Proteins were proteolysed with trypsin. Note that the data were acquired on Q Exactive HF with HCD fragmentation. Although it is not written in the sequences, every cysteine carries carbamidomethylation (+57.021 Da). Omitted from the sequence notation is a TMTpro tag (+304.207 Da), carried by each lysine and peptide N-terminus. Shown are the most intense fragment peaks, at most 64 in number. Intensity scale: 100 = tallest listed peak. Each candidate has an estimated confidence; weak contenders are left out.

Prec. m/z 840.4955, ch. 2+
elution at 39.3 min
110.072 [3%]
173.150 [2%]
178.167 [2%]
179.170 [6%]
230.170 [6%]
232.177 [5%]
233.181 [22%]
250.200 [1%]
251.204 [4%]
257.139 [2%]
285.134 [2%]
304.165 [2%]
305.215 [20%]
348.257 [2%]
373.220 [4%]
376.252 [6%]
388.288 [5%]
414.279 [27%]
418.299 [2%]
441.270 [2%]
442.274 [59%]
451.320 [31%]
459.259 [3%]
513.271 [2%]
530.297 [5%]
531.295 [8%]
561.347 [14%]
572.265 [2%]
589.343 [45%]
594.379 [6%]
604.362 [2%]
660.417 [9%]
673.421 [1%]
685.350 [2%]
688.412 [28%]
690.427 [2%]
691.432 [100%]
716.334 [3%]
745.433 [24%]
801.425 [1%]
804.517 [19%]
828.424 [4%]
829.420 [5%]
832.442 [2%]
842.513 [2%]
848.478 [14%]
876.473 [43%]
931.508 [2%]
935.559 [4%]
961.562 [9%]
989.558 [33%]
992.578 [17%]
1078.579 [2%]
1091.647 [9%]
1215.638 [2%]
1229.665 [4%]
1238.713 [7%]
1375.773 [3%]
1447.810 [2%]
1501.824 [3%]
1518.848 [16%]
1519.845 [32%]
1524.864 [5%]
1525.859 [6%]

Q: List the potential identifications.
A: {"HFVGMLPE(me)K": "90%"}

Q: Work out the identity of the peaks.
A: 110.072 [imm. H], 304.165 [int FVG], 305.215 [whole tag], 373.220 [b4²⁺], 414.279 [a1], 442.274 [b1], 451.320 [y1], 561.347 [a2], 589.343 [b2], 594.379 [y2], 660.417 [a3], 673.421 [y3-H2O], 688.412 [b3], 691.432 [y3], 745.433 [b4], 804.517 [y4], 848.478 [a5], 876.473 [b5], 935.559 [y5], 961.562 [a6], 989.558 [b6], 992.578 [y6], 1091.647 [y7], 1229.665 [b8], 1238.713 [y8]

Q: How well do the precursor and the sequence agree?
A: The expected m/z is 840.4936, making the error +2.3 ppm.

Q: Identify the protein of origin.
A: Destrin (DSTN, P60981), residues 70 to 78.

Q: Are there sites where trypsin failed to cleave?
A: None.